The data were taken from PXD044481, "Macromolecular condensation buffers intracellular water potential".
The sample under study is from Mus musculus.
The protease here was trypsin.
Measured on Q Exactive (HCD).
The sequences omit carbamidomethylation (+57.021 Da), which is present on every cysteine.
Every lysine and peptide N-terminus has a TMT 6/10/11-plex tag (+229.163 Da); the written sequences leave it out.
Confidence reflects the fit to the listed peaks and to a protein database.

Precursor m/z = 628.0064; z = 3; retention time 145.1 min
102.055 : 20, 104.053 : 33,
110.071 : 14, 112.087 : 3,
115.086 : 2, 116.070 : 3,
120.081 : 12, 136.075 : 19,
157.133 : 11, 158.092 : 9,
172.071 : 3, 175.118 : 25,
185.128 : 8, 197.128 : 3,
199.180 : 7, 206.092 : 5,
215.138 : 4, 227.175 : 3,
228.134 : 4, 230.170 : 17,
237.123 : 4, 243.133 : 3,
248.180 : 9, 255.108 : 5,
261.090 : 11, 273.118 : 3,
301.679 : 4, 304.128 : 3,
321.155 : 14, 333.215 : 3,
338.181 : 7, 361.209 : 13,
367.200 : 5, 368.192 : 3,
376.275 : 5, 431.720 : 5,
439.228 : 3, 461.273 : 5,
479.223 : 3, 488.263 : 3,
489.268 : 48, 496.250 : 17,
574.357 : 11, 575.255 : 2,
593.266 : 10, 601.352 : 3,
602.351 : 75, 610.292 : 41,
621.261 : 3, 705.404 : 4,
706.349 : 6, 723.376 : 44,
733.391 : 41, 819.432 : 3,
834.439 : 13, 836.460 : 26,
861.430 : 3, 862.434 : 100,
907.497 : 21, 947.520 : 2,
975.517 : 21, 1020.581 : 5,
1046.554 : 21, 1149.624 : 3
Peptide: MQLMELAILNGTYR
Confidence: very strong
Modifications: only the fixed ones
Elemental formula: C80[13C]4H141N20[15N]O23S2
Calculated monoisotopic mass: 1881.0055 Da
Precursor error: -4.3 ppm
Intensity explained: 89%
Cleavages seen: 13 of 13
From protein: KH domain-containing RNA-binding protein QKI (Qki, Q9QYS9)
Residues: 192-205
Precursor neutral mass: 1880.997 Da
Explained peaks: 102.055 Imm-E; 104.053 Imm-M; 112.087 Imm-R-NH3; 136.075 Imm-Y; 157.133 int(LA-CO); 158.092 y1-NH3; 172.071 int(NG); 175.118 y1; 185.128 int(LA); 199.180 int(IL-CO); 215.138 int(EL-CO); 227.175 int(IL); 228.134 int(LN); 230.170 whole tag; 243.133 int(EL); 255.108 int(NGT-H2O); 261.090 int(ME); 273.118 int(NGT); 321.155 y2-NH3; 333.215 a1; 338.181 y2; 361.209 b1; 439.228 y3; 461.273 a2; 479.223 y4-NH3; 489.268 b2; 496.250 y4; 574.357 a3; 593.266 y5-NH3; 602.351 b3; 610.292 y5; 706.349 y6-NH3; 723.376 y6; 733.391 b4; 819.432 y7-NH3; 834.439 a5; 836.460 y7; 862.434 b5; 907.497 y8; 947.520 a6; 975.517 b6; 1020.581 y9; 1046.554 b7; 1149.624 y10